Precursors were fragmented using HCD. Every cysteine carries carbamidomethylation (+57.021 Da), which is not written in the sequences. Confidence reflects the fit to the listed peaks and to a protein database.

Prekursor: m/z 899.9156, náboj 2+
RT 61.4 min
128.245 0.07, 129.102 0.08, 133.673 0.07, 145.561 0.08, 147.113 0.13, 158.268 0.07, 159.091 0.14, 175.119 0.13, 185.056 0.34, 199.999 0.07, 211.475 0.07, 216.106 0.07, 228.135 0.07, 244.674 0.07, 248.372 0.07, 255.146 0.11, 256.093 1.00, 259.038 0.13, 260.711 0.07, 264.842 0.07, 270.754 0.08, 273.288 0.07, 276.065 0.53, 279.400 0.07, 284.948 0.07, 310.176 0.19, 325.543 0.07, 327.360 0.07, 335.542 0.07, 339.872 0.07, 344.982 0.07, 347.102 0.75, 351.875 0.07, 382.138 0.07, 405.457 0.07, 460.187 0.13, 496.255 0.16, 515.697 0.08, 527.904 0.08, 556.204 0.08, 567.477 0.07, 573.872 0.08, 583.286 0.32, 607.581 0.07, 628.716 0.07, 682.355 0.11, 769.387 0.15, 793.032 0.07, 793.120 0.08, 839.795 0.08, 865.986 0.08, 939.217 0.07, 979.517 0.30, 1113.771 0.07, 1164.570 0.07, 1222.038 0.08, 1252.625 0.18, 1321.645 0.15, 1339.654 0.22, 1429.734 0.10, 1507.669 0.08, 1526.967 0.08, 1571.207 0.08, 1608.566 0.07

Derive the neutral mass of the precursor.
That works out to 1797.817 Da: (m/z − 1.00728) × 2.

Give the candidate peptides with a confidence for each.
DCAISGSEPISVSWYK
Conf.: 0.99

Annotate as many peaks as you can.
- b3+, 347.102
- b2+, 276.065
- y4+, 583.286
- y8+, 979.517
- y12+, 1339.654
- y2+, 310.176
- y11+, 1252.625
- y3+, 496.255
- y12-H2O+, 1321.645
- y6+, 769.387
- imm W, 159.091
- b4+, 460.187
- y1+, 147.113
- y5+, 682.355
- y1-H2O+, 129.102

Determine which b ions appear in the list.
b2, b3 and b4.

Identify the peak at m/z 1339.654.
Assignment for m/z 1339.654: y12+, i.e. the last 12 residues (SGSEPISVSWYK), charge 1+.

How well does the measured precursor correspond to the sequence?
The error is -4.3 ppm, given a calculated m/z of 899.9195.

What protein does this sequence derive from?
Titin (TTN, Q8WZ42), residues 9004 to 9019.